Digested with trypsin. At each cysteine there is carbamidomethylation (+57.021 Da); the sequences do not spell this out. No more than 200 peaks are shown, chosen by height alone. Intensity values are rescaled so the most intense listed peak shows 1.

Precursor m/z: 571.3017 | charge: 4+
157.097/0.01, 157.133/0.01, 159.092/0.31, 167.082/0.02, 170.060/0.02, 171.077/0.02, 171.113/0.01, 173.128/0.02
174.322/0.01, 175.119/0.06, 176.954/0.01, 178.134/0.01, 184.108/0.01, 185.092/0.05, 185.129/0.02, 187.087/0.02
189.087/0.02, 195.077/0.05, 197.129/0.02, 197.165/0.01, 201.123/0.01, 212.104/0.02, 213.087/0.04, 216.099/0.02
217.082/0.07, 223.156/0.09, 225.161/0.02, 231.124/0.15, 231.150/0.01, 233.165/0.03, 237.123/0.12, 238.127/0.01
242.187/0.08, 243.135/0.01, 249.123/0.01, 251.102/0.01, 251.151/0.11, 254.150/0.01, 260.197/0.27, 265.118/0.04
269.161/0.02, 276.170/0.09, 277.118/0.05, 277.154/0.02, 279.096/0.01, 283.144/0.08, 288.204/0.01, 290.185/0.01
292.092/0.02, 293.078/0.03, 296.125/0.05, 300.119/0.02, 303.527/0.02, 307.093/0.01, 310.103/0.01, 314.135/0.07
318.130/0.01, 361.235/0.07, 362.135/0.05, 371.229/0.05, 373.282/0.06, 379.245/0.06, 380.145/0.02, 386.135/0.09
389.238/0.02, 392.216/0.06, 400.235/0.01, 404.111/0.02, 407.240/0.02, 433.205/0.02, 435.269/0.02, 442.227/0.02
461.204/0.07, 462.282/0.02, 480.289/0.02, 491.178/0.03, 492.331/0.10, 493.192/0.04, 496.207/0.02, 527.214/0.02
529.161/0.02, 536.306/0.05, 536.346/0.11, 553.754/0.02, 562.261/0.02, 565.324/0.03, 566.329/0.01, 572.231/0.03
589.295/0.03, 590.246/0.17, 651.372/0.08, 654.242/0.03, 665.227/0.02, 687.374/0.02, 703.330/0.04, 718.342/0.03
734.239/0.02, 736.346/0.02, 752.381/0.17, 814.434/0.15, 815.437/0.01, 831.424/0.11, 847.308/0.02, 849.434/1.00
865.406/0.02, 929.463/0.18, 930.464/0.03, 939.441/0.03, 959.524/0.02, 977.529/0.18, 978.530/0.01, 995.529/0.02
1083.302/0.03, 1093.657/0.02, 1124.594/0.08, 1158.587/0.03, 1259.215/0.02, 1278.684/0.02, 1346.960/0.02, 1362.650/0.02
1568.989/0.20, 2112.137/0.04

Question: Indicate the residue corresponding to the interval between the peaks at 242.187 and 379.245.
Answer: That is a gap of 137.058, so it matches histidine (H) (residue mass 137.059).

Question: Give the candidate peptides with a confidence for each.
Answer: LKHIWTDTYFKPSEFEIK
ID confidence: high, 99%

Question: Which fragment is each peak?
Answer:
PS-CO internal 157.097
imm W 159.092
PS-H2O internal 167.082
PS internal 185.092
TD-CO internal 189.087
TD internal 217.082
HI-CO internal 223.156
b(2)-NH3+ 225.161
TY-CO internal 237.123
TY-CO internal iso1 238.127
b(2)+ 242.187
EI internal 243.135
EF-CO internal 249.123
HI internal 251.151
y(2)+ 260.197
TY internal 265.118
FK internal 276.170
EF internal 277.118
PSE-H2O internal 296.125
TDT-H2O internal 300.119
PSE internal 314.135
TDT internal 318.130
b(3)-H2O+ 361.235
DTY-H2O internal 362.135
y(3)-H2O+ 371.229
b(3)+ 379.245
DTY internal 380.145
y(3)+ 389.238
KPSE internal 442.227
PSEF internal 461.204
b(4)+ 492.331
SEFE internal 493.192
DTYF internal 527.214
y(4)+ 536.306
KHIW internal 565.324
KHIW internal iso1 566.329
PSEFE internal 590.246
PSEFEI internal 703.330
y(6)+ 752.381
y(7)-H2O+ 831.424
y(7)+ 849.434
y(8)-H2O+ 959.524
y(8)+ 977.529
y(8)+ iso1 978.530
b(8)+ 995.529
y(9)+ 1124.594
b(9)+ 1158.587